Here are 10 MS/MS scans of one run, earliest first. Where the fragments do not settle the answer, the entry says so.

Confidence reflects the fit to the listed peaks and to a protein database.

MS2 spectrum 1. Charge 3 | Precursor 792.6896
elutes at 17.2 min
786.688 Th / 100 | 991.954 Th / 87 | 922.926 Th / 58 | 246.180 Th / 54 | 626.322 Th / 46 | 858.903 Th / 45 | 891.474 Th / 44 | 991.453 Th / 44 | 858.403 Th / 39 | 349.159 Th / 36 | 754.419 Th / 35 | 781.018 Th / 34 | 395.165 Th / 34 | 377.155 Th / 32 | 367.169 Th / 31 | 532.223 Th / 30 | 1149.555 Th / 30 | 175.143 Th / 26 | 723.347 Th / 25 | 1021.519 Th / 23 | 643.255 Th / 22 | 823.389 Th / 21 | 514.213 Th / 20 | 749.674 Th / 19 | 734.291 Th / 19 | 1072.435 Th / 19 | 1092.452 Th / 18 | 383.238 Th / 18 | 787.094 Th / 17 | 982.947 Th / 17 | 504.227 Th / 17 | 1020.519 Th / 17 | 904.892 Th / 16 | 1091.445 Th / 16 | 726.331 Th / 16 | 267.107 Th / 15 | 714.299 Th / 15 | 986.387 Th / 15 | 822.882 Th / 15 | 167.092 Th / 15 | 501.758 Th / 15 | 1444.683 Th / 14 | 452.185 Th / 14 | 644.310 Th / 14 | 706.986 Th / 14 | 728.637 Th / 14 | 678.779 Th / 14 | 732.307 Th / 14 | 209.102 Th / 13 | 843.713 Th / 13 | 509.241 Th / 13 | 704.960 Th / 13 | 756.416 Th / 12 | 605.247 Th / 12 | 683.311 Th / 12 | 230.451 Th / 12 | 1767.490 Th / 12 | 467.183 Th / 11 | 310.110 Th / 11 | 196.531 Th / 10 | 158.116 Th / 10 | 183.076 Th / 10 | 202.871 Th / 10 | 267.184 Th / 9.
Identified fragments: no assignments
Best hit: unassigned

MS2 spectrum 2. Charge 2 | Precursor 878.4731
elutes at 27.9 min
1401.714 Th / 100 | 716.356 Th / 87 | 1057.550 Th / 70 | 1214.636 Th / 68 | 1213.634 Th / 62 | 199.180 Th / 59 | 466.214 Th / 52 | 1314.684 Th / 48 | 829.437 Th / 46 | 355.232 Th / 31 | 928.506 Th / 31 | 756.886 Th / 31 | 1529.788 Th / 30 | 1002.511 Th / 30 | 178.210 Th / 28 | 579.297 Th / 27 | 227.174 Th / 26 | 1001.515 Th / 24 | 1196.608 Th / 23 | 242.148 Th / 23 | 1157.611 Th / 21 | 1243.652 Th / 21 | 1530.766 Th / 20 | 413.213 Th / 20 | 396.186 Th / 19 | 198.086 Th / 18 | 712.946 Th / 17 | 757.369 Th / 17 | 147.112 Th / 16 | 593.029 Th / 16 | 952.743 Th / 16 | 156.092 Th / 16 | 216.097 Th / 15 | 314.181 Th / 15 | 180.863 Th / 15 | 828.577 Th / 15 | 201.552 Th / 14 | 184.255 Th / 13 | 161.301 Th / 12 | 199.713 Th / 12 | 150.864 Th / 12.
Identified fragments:
- y4, 466.214
- y5, 579.297
- y6, 716.356
- y7, 829.437
- y8, 928.506
- y9, 1057.550
- y11, 1213.634
- y12, 1314.684
- y13, 1401.714
- y14, 1529.788
- b2, 227.174
- b3, 355.232
- y11-NH3, 1196.608
- a2, 199.180
- internal QS-H2O, 198.086
- internal QS, 216.097
- internal IQ, 242.148
- y11 iso1, 1214.636
Best hit: IIQSTGVEVIHLGHD(-18.01)R
Confidence: likely, 80%
Alternatives: none close

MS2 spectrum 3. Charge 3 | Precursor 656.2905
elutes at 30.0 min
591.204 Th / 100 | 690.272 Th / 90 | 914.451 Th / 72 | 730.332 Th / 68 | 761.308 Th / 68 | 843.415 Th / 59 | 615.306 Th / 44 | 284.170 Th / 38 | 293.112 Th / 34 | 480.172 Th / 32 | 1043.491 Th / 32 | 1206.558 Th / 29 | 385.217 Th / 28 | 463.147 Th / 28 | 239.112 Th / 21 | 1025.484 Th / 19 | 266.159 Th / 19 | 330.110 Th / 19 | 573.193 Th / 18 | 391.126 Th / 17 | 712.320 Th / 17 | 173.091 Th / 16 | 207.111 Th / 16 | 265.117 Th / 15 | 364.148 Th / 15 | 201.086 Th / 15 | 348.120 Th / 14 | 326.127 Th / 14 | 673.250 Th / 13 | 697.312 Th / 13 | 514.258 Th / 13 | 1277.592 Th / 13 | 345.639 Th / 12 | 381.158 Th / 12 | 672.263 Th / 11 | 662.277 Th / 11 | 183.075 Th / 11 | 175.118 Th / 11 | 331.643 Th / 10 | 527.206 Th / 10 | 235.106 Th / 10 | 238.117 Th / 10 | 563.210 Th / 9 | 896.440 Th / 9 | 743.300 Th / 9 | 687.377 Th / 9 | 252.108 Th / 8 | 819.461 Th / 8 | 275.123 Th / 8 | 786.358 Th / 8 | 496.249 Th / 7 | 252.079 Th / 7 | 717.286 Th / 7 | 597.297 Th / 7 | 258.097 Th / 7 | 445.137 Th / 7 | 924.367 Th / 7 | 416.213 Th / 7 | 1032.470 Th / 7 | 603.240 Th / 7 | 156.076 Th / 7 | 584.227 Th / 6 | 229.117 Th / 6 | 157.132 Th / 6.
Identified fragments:
- y2, 284.170
- y3, 385.217
- y4, 514.258
- y5, 615.306
- y6, 730.332
- y7, 843.415
- y8, 914.451
- y9, 1043.491
- y10, 1206.558
- y11, 1277.592
- b2, 201.086
- b3, 348.120
- b4, 463.147
- b5, 591.204
- b6, 690.272
- b7, 761.308
- b8, 924.367
- y2-H2O, 266.159
- y4-H2O, 496.249
- y5-H2O, 597.297
- y6-H2O, 712.320
- y8-H2O, 896.440
- y9-H2O, 1025.484
- b2-H2O, 183.075
- b3-H2O, 330.110
- b4-H2O, 445.137
- b5-CH4SO, 527.206
- b5-H2O, 573.193
- b6-H2O, 672.263
- b6-NH3, 673.250
- b7-CH4SO, 697.312
- b7-H2O, 743.300
- a2, 173.091
- a5, 563.210
- a6, 662.277
- internal AY-CO, 207.111
- internal LD, 229.117
- internal AY, 235.106
- internal TH, 239.112
- internal YE-CO, 265.117
- internal YE, 293.112
- internal AYE, 364.148
- internal M(+15.99)DQ, 391.126
Best hit: (+26.02)-SSM(+15.99)DQVAYEALDTETHK
Confidence: probable, 90%
Alternatives: none close

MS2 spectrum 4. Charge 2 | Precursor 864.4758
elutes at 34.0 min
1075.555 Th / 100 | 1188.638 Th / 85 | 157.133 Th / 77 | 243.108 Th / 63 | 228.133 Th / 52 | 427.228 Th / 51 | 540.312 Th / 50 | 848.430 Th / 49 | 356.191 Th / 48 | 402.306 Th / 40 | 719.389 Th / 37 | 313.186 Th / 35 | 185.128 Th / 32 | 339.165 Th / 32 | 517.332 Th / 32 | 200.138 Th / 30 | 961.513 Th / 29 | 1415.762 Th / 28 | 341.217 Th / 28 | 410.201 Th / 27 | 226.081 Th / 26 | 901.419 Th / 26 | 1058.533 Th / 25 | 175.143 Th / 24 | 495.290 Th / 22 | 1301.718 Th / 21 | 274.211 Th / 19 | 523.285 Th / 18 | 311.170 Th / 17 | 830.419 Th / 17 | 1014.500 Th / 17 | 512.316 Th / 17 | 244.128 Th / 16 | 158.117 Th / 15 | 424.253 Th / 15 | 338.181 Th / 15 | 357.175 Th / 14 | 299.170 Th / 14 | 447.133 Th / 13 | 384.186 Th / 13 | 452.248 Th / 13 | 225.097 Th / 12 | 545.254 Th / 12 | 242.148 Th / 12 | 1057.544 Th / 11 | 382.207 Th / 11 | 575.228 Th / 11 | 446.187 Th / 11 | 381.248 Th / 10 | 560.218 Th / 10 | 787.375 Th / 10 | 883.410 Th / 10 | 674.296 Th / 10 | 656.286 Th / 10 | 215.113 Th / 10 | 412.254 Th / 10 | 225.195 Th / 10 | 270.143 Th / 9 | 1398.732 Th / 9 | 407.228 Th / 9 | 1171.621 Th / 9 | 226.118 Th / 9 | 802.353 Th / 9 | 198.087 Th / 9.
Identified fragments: no assignments
Best hit: no peptide assigned

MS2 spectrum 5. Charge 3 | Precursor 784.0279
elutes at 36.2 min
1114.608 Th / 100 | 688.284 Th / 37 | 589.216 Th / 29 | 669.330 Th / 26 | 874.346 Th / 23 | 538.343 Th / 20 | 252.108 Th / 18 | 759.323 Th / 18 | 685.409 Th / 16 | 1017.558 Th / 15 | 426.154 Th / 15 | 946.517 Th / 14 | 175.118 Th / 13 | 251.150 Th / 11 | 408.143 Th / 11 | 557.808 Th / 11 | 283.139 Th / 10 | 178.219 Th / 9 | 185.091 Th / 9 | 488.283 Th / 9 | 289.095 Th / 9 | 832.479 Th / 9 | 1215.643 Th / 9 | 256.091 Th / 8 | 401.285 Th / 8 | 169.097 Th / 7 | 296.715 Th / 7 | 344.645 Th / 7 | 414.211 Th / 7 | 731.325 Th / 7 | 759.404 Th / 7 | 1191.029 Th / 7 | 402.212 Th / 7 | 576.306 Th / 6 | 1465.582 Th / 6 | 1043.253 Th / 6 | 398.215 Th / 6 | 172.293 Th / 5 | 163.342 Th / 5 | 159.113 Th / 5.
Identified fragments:
- y1, 175.118
- y3, 401.285
- y4, 538.343
- y5, 685.409
- y6, 832.479
- y7, 946.517
- y8, 1017.558
- y9, 1114.608
- y9 2+, 557.808
- b3, 426.154
- b4, 589.216
- b5, 688.284
- b5 2+, 344.645
- b6, 759.323
- b7, 874.346
- b3-H2O, 408.143
- a6, 731.325
- internal PA, 169.097
- internal HL, 251.150
- internal PAN, 283.139
- internal FHL, 398.215
Best hit: (+43.01)-HNMYVADC(+57.02)TTPANFFHLLR
Confidence: likely, 75%
Alternatives: none close

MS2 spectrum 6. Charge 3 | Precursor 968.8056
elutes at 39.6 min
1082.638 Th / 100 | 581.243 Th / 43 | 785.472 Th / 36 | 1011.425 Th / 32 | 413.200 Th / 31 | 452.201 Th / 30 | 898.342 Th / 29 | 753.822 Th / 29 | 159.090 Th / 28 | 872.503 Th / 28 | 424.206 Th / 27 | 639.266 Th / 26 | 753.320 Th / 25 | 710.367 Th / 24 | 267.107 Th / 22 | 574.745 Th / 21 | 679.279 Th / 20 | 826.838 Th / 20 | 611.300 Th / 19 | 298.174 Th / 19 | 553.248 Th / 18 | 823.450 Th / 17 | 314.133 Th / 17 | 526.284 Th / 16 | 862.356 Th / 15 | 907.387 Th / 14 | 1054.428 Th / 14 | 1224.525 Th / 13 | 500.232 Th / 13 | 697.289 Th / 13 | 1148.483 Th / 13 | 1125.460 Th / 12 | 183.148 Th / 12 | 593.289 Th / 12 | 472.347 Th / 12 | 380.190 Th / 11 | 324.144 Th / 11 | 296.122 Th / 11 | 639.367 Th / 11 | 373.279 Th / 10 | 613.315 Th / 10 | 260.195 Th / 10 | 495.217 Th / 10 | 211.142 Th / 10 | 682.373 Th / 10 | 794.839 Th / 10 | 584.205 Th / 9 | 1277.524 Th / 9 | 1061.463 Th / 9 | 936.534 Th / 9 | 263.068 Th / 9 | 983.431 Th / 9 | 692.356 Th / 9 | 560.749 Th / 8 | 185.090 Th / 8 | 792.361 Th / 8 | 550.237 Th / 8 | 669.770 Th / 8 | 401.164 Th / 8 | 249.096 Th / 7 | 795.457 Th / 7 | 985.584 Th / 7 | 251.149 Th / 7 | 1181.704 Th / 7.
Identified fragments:
- y2, 260.195
- y3, 373.279
- y4, 472.347
- y7, 785.472
- y8, 872.503
- y9, 985.584
- y10, 1082.638
- y11, 1181.704
- b4, 452.201
- b5, 581.243
- b7, 898.342
- b8, 1011.425
- b9, 1148.483
- b9 2+, 574.745
- b10, 1277.524
- b10 2+, 639.266
- b12 2+, 753.320
- b13 2+, 826.838
- b14 2+, 862.356
- a4, 424.206
- a5, 553.248
- a8, 983.431
- internal PL-CO, 183.148
- internal SP, 185.090
- internal PL, 211.142
- internal HE-H2O, 249.096
- internal IH, 251.149
- internal DM(+15.99), 263.068
- internal HE, 267.107
- internal PSE-H2O, 296.122
- internal PLS, 298.174
- internal PSE, 314.133
- internal WH, 324.144
- internal IHE, 380.190
- internal SPSE, 401.164
- internal PSEV, 413.200
- internal DIHE, 495.217
- internal PSEVL, 526.284
- internal HEW(+15.99)D, 584.205
- internal PLSPSE, 611.300
- internal PSEVLL, 639.367
- imm. W, 159.090
- b12 2+ iso1, 753.822
Best hit: GAWHEW(+15.99)DIHEIDM(+15.99)AVPLSPSEVLLK
Confidence: likely, 75%
Alternatives: none close

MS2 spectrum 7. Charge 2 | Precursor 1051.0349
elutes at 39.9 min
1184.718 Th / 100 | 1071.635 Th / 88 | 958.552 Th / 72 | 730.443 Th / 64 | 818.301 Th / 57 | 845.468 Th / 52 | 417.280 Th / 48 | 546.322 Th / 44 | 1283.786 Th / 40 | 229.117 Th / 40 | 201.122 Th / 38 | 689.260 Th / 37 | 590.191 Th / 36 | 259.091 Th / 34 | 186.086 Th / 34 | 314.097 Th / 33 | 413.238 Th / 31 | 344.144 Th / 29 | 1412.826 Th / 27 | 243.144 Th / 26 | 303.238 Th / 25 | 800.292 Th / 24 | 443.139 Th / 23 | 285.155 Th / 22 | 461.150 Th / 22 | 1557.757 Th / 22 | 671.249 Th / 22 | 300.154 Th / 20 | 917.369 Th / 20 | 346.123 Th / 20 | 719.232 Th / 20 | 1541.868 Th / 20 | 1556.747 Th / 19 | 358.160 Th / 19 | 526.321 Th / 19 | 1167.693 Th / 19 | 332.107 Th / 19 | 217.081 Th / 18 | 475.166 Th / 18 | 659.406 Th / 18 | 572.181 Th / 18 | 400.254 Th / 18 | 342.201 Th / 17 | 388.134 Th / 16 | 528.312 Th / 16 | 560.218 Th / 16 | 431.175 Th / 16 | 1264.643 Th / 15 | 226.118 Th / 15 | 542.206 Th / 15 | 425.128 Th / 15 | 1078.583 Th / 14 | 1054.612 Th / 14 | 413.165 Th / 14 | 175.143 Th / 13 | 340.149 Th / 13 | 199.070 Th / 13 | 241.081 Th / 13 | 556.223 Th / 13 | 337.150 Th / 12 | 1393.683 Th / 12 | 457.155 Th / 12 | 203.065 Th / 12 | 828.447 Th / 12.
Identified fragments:
- y1, 175.143
- y2, 303.238
- y3, 417.280
- y4, 546.322
- y5, 659.406
- y6, 730.443
- y7, 845.468
- y8, 958.552
- y9, 1071.635
- y10, 1184.718
- y11, 1283.786
- y12, 1412.826
- y13, 1541.868
- b2, 229.117
- b3, 344.144
- b4, 431.175
- b5, 560.218
- b6, 689.260
- b7, 818.301
- b8, 917.369
- y3-NH3, 400.254
- y4-H2O, 528.312
- y7-NH3, 828.447
- y9-NH3, 1054.612
- y10-NH3, 1167.693
- b4-H2O, 413.165
- b5-H2O, 542.206
- b6-H2O, 671.249
- b7-H2O, 800.292
- a2, 201.122
- internal SE-H2O, 199.070
- internal DS, 203.065
- internal SE, 217.081
- internal EE-H2O, 241.081
- internal NK, 243.144
- internal EE, 259.091
- internal LDA, 300.154
- internal EDS-H2O, 314.097
- internal EDS, 332.107
- internal EEV-H2O, 340.149
- internal EVI, 342.201
- internal SEE, 346.123
- internal EEV, 358.160
- internal EEE, 388.134
- internal LLDA, 413.238
- internal EDSE, 461.150
- internal SEEE, 475.166
Best hit: VEDSEEEVILLDAIENKK(+28.03)
Confidence: possible, 50%
Alternatives: VEDSEEEVILLDAIENK(+28.03)K [possible, 40%]

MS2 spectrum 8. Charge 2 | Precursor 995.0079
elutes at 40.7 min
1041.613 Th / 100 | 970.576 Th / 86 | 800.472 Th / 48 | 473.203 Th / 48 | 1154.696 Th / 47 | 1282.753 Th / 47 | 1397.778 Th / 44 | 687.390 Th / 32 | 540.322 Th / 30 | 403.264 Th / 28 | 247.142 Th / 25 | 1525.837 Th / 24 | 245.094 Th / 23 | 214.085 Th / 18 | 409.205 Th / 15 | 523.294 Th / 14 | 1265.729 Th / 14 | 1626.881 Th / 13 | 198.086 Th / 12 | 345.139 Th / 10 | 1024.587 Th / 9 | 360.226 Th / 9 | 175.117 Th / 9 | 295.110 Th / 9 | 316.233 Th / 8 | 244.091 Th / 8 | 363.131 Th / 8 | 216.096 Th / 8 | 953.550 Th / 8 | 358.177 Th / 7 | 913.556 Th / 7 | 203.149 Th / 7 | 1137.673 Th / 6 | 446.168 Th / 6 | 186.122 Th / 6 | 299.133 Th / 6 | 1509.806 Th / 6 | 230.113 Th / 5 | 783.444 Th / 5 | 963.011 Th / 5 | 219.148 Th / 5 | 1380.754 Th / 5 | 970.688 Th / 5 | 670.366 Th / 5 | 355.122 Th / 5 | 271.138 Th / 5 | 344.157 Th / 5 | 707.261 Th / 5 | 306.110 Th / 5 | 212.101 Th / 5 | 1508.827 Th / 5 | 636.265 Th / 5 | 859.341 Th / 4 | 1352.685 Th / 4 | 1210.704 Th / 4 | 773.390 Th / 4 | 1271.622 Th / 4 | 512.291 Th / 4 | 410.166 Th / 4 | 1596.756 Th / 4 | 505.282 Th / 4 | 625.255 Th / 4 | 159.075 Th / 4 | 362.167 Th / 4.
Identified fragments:
- y1, 203.149
- y2, 316.233
- y3, 403.264
- y4, 540.322
- y5, 687.390
- y6, 800.472
- y7, 913.556
- y8, 970.576
- y9, 1041.613
- y10, 1154.696
- y11, 1282.753
- y12, 1397.778
- y13, 1525.837
- y14, 1626.881
- b2, 159.075
- b3, 216.096
- b4, 363.131
- b7, 707.261
- y1-NH3, 186.122
- y4-NH3, 523.294
- y5-NH3, 670.366
- y6-NH3, 783.444
- y8-NH3, 953.550
- y9-NH3, 1024.587
- y10-NH3, 1137.673
- y11-NH3, 1265.729
- y12-NH3, 1380.754
- b3-H2O, 198.086
- b4-CH4SO, 299.133
- b5-H2O, 446.168
- precursor-CH4SO 2+, 963.011
- internal TQ-H2O, 212.101
- internal TQ, 230.113
- internal QD, 244.091
- internal GM(+15.99)T, 306.110
- internal TQD, 345.139
Best hit: ASGM(+15.99)TQDQLAGILFHSLR(+28.03)
Confidence: probable, 90%
Alternatives: none close

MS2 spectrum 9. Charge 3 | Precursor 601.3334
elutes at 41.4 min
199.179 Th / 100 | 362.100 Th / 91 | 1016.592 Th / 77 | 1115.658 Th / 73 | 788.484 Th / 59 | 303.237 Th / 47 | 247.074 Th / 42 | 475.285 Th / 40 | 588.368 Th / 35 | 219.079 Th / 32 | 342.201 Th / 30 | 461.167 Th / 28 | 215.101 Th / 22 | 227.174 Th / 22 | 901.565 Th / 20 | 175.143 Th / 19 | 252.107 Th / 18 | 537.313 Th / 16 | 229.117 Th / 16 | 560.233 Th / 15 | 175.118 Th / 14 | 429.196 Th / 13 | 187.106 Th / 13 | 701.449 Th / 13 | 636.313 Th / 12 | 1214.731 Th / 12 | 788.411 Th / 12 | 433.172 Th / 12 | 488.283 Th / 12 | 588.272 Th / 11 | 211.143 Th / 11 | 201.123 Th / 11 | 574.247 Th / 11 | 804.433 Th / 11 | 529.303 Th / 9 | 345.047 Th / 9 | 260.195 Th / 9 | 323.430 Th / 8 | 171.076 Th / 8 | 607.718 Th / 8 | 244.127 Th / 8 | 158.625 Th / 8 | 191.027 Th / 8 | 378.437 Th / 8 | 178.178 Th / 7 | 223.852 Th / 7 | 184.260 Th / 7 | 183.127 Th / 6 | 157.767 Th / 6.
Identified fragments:
- y1, 175.143
- y2, 303.237
- y4, 475.285
- y5, 588.368
- y6, 701.449
- y7, 788.484
- y8, 901.565
- y9, 1016.592
- y10, 1115.658
- y11, 1214.731
- y14 2+, 788.411
- b2, 227.174
- b3, 342.201
- b5, 588.272
- y3-NH3 2+, 201.123
- a2, 199.179
- internal DV-CO, 187.106
- internal DV, 215.101
- internal DM-CO, 219.079
- internal LD, 229.117
- internal DK, 244.127
- internal DM, 247.074
- internal DMD, 362.100
- internal DVVD, 429.196
- internal DMDV, 461.167
Best hit: LLDMDVVDISIIGDKK(+28.03)
Confidence: likely, 80%
Alternatives: LLDMDVVDISIIGDK(+28.03)K [unlikely, 10%]

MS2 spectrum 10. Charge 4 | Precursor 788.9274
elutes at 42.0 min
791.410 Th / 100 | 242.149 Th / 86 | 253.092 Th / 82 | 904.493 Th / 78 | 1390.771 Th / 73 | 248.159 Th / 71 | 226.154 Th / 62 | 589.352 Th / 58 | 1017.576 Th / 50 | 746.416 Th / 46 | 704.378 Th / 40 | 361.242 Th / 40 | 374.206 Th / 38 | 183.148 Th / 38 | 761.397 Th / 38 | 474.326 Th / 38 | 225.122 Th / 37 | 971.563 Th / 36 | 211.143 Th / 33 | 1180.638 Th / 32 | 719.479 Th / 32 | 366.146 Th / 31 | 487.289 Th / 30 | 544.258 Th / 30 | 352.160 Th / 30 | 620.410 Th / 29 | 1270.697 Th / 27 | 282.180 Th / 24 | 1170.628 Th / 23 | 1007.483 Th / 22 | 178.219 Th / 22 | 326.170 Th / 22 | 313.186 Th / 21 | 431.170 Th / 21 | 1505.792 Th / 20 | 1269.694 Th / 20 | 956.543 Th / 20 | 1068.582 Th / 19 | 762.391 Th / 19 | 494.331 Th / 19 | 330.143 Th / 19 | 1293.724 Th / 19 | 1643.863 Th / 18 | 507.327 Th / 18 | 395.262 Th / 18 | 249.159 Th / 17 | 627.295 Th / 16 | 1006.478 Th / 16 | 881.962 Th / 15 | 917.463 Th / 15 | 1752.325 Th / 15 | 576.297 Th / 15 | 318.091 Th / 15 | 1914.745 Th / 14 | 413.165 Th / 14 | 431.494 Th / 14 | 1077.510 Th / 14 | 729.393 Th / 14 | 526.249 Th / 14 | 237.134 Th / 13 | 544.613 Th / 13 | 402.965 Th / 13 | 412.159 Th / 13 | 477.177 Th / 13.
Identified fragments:
- y2, 248.159
- y3, 361.242
- y4, 474.326
- y5, 589.352
- y6, 704.378
- y7, 791.410
- y8, 904.493
- y9, 1017.576
- y10, 1180.638
- y11, 1293.724
- y12, 1390.771
- y13, 1505.792
- b2, 242.149
- b3, 313.186
- b16 2+, 881.962
- b2-NH3, 225.122
- internal PL-CO, 183.148
- internal PL, 211.143
- internal PK, 226.154
- internal VH, 237.134
- internal HD, 253.092
- internal PLA, 282.180
- internal SN(+0.98)D, 318.091
- internal DPL, 326.170
- internal VHD, 352.160
- internal AFM(+15.99), 366.146
- internal PLY, 374.206
- internal PLAI, 395.262
- internal PLYI, 487.289
- internal PLAIV, 494.331
- internal PKPLA, 507.327
- internal PKPLAI, 620.410
Best hit: IQAFM(+15.99)ANPKPLAIVHDPLYIISN(+0.98)DLLTK
Confidence: probable, 95%
Alternatives: none close

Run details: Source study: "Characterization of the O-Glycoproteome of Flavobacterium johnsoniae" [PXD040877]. This one is from Flavobacterium johnsoniae UW101. Sample details: strain: UW101; material: soluble fraction; extract: SDS-PAGE gel bands, trypsin digest. Digestion protease: trypsin. Spectrometer: Orbitrap Fusion Lumos.